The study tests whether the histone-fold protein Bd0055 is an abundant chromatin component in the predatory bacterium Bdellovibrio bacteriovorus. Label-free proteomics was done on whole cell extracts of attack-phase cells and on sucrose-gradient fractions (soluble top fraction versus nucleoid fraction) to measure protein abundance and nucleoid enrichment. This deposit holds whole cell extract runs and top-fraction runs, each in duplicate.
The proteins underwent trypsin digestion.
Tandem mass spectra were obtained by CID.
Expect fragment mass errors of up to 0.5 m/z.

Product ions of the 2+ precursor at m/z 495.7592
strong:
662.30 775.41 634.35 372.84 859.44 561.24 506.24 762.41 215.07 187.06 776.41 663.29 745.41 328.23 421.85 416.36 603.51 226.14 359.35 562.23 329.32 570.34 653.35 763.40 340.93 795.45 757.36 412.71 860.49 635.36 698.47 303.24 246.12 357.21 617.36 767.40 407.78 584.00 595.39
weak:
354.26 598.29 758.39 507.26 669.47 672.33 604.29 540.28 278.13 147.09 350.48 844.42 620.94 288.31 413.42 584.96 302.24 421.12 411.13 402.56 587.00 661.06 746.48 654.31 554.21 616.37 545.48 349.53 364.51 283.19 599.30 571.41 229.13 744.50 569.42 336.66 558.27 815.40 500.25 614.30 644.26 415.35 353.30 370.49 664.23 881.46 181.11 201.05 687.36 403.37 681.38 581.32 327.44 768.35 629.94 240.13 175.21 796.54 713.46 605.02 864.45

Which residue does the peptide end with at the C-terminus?
Lysine [K].

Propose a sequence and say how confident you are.
1. MPQQIM[Oxidation]VK (prob. 0.99)

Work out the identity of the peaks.
y1 +K 147.09
y2 +V 246.12
y4 +IM[Oxidation] 506.24
y5 +Q 634.35
y6 +Q 762.41
y7 +P 859.44
b3 +MPQ 357.21
b5 +QI 598.29
b7 +M[Oxidation]V 844.42
y5-H2O 616.37
y5-NH3 617.36
b5-NH3 581.32
a2 201.05
a5 570.34
b6 or y6-NH3 745.41
y4 isotope 507.26
y5 isotope 635.36
y6 isotope 763.40
y7 isotope 860.49

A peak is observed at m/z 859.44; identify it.
The peak at m/z 859.44 is y7: the last 7 residues (PQQIMVK), charge 1+.

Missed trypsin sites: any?
None were missed.

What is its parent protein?
LysR family transcriptional regulator (B9G79_13235, A0A1Z3NAF6, Bdellovibrio bacteriovorus), residues 182 to 189.